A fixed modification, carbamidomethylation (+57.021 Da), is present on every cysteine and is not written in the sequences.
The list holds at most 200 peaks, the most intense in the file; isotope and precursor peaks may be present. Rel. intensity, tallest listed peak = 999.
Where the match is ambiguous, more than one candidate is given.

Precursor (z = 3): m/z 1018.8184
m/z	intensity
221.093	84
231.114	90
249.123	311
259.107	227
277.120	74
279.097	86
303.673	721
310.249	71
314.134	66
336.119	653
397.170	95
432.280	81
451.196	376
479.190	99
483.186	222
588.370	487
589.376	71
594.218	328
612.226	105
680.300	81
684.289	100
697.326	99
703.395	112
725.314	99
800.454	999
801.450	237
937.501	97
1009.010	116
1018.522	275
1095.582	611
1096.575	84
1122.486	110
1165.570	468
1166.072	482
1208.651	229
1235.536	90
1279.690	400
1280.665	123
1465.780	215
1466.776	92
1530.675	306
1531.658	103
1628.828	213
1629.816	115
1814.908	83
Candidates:
  EFGYDIPSETTGEYWAISAHPN[Deamidated]GVSVVK (confidence 0.99)
Elemental formula: C139H200N32O46; Intensity explained: 72%; Bonds covered: 15 of 27; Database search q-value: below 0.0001; From protein: Mannose-6-phosphate isomerase (pmi, Q59935); Organism: Streptococcus mutans; Measured neutral mass: 3053.433 Da; Stretches of unproven order: E1-F2, G3-D5, P7-E9, G12-E13, S18-A19, G23-V24, S25-K28
What each peak is: 221.093 internal-GY | 249.123 a2 | 259.107 b2-H2O | 277.120 b2 | 279.097 internal-YD | 314.134 internal-PSE | 336.119 internal-GYD | 432.280 y4 | 479.190 b4-H2O | 483.186 internal-FGYD | 588.370 y6 | 589.376 y6 isotope | 594.218 b5-H2O | 612.226 b5 | 703.395 y7 | 725.314 b6 | 800.454 y8 | 801.450 y8 isotope | 937.501 y9 | 1009.010 y19++ | 1095.582 y11 | 1165.570 y22++ | 1166.072 y22++ isotope | 1208.651 y12 | 1279.690 y13 | 1465.780 y14 | 1466.776 y14 isotope | 1628.828 y15 | 1814.908 y17

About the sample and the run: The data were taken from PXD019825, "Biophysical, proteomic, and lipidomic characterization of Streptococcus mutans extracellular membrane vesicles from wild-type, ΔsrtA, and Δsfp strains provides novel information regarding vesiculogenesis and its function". The origin of the sample is Streptococcus mutans serotype C. Recorded for this sample: material: cytoplasmic membrane; medium: Terleckyj defined medium; genotype: wild type. The proteins underwent trypsin digestion. The experiment used Q Exactive HF as its mass spectrometer.